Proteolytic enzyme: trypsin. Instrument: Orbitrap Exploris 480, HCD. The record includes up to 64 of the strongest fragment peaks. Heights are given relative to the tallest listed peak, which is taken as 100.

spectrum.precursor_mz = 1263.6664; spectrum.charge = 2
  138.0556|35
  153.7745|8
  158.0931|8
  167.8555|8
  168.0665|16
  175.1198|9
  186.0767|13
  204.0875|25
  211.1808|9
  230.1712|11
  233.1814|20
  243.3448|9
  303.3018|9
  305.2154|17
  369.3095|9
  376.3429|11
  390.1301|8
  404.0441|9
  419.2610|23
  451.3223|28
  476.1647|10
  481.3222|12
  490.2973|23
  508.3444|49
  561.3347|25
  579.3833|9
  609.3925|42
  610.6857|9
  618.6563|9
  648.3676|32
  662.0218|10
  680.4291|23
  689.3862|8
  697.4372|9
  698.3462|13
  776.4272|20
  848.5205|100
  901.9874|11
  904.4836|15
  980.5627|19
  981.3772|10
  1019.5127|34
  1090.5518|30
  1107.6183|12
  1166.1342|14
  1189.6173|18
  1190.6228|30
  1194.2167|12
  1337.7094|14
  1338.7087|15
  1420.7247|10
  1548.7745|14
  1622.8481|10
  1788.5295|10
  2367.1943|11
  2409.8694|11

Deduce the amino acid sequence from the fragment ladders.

The neutral mass calculated from the precursor m/z 1263.6664 and charge 2+ is 2525.318 Da.

y ladder, read from the C-terminal end, beginning with water plus a proton (19.018):
y1 451.3223: +432.3045 = K(+304.21)
y2 508.3444: +57.0221 = G
y3 609.3925: +101.0481 = T
y4 680.4291: +71.0366 = A
y6 848.5205: +168.0914 = a gap that may be A + P (this step gives no order)
y? 1107.6183: +259.0978 = a gap that may be C + R, or M + Q (this step gives no order)
y? 1337.7094: +230.0911 = a gap that may be E + T, or M + V (this step gives no order)
y? 1622.8481: +285.1387 = a gap that may be E + R, or V + W (this step gives no order)
Spacing between the final y ion and MH+: 903.48 = a gap that this step does not resolve

Start at 1.007 (a proton) and follow the b series from the N-terminus:
b1 419.2610: +418.2537 = N with the terminal +304.21
b2 490.2973: +71.0363 = A
b3 561.3347: +71.0374 = A
b4 648.3676: +87.0329 = S
b5 776.4272: +128.0596 = Q
b6 904.4836: +128.0564 = Q
b7 1019.5127: +115.0291 = D
b8 1090.5518: +71.0391 = A
b9 1189.6173: +99.0655 = V

From these steps alone: [+304.2071]-NAASQQDAV[230.0911 Da][259.0978 Da][168.0914 Da]ATGK[+304.2071].

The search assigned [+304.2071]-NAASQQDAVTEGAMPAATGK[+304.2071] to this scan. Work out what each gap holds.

230.0911 Da is TE, whose residues add up to 230.090.
259.0978 Da is GAM, whose residues add up to 259.099.
168.0914 Da is PA, whose residues add up to 168.090.
The peptide's calculated mass is 2525.304 Da.

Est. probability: 99%
Ion assignments: 305.2154 -> intact tag, 419.2610 -> b1, 451.3223 -> y1, 490.2973 -> b2, 508.3444 -> y2, 561.3347 -> b3, 609.3925 -> y3, 648.3676 -> b4, 680.4291 -> y4, 776.4272 -> b5, 848.5205 -> y6, 904.4836 -> b6, 1019.5127 -> b7, 1090.5518 -> b8, 1107.6183 -> y9, 1189.6173 -> b9, 1337.7094 -> y11, 1338.7087 -> y11 M+1, 1622.8481 -> y14